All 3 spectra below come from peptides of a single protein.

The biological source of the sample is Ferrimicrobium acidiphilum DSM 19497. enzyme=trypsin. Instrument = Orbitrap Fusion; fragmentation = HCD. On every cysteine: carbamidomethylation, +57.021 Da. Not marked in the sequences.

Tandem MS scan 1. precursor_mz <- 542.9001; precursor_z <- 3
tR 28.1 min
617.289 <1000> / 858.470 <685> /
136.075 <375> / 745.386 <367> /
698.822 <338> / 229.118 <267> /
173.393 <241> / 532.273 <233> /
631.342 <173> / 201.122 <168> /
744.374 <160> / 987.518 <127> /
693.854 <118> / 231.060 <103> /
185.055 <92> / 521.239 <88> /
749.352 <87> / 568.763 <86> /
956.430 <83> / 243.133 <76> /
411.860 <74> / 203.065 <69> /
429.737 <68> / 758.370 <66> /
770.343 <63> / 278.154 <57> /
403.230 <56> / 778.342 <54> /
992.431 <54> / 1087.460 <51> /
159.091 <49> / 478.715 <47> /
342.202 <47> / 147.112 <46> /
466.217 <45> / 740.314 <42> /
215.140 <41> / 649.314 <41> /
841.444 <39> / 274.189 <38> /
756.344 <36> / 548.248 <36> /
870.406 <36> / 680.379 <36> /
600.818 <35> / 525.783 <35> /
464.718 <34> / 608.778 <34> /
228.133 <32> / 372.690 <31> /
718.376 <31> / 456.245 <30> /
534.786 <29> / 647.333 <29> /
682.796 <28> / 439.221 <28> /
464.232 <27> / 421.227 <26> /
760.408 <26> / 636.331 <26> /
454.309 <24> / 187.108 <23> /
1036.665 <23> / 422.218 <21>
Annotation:
immonium Y	136.075
y(1)	147.112
immonium W	159.091
a(2)	203.065
b(2)	231.060
y(2)	278.154
y(10)+++	411.860
y(3)	464.232
y(11)+++	466.217
y(9)++	568.763
y(10)-NH3++	608.778
y(10)++	617.289
y(5)	649.314
y(11)++	698.822
y(12)++	756.344
Peptide: DDYPTRDDANWMK
Match confidence: confident, 99%

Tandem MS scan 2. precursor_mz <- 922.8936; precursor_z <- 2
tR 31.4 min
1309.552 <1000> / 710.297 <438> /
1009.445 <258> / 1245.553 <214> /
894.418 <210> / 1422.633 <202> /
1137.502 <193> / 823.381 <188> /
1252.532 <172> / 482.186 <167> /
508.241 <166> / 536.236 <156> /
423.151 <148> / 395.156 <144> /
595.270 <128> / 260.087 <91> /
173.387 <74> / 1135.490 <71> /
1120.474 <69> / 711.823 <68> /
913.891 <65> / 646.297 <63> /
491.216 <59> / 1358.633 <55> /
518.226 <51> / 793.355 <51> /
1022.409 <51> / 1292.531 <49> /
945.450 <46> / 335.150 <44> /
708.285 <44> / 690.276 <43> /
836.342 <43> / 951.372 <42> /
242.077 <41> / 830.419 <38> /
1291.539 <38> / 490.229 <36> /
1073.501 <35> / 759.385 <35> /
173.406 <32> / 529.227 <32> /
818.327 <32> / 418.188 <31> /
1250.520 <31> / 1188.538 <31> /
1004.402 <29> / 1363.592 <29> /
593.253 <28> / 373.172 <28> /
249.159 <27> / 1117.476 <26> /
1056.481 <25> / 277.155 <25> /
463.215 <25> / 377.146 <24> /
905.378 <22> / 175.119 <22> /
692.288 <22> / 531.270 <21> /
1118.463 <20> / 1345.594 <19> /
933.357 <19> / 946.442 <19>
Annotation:
y(1)	175.119
b(3)-H2O	242.077
int. YL-CO	249.159
b(3)	260.087
int. YL	277.155
y(2)	335.150
a(4)	395.156
y(3)-CH4SO	418.188
b(4)	423.151
y(3)	482.186
a(5)	508.241
b(5)-H2O	518.226
y(4)-CH4SO	531.270
b(5)	536.236
b(6)	593.253
y(4)	595.270
y(5)-CH4SO	646.297
b(7)-H2O	690.276
y(5)-H2O	692.288
b(7)	708.285
y(5)	710.297
y(12)++	711.823
y(6)-CH4SO	759.385
y(13)++	793.355
b(8)-H2O	818.327
y(6)	823.381
y(7)-CH4SO	830.419
b(8)	836.342
y(7)	894.418
precursor-H2O++	913.891
b(9)-H2O	933.357
y(8)-CH4SO	945.450
b(9)	951.372
b(10)-H2O	1004.402
y(8)	1009.445
b(10)	1022.409
y(9)-CH4SO	1073.501
b(11)-H2O	1117.476
b(11)-NH3	1118.463
y(9)-NH3	1120.474
b(11)	1135.490
y(9)	1137.502
y(10)-CH4SO	1188.538
y(11)-CH4SO	1245.553
b(12)	1250.520
y(10)	1252.532
y(11)-H2O	1291.539
y(11)-NH3	1292.531
y(11)	1309.552
b(13)-H2O	1345.594
y(12)-CH4SO	1358.633
b(13)	1363.592
y(12)	1422.633
Peptide: GSDYLGDQDAIDIM(+15.99)CR
Match confidence: confident, 99%

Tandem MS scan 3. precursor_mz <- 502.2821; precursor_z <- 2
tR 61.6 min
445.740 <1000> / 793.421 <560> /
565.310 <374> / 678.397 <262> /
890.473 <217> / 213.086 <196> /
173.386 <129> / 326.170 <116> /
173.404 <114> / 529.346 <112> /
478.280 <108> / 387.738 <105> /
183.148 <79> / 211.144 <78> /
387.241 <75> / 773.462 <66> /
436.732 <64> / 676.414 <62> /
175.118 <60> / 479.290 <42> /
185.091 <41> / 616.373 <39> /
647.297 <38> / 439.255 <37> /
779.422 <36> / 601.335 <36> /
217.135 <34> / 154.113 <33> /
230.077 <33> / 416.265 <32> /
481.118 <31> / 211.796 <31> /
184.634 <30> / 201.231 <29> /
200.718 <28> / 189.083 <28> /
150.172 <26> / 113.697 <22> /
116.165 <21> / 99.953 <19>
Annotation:
y(1)	175.118
a(2)	183.148
int. PD-CO	185.091
b(2)	211.144
int. PD	213.086
b(3)	326.170
y(8)-H2O++	436.732
b(4)	439.255
y(8)++	445.740
y(4)	478.280
y(5)	565.310
y(6)	678.397
y(7)	793.421
y(8)	890.473
Peptide: LPDISGFVR
Match confidence: confident, 99%

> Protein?
Succinate dehydrogenase flavoprotein subunit (sdhA, A0A0D8FVX5).

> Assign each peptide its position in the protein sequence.
GSDYLGDQDAIDIMCR (74-89), LPDISGFVR (328-336), DDYPTRDDANWMK (540-552).

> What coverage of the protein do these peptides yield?
Residue count: 38 covered of 583 total (7%).